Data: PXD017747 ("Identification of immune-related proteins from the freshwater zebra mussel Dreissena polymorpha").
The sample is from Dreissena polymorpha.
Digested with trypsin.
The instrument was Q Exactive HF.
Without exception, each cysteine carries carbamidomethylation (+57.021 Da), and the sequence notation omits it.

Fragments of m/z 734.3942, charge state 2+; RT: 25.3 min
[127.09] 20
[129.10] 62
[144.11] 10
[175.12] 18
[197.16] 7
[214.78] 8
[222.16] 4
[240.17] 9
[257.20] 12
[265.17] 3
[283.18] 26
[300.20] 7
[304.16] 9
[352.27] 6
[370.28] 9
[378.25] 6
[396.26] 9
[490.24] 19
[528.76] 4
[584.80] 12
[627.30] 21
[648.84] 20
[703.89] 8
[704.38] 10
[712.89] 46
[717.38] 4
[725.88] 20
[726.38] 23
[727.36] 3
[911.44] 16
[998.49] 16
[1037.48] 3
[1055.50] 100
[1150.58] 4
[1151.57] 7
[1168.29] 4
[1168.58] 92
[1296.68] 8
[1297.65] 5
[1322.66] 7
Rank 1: no peptide assigned
Observed mass: 1466.774 Da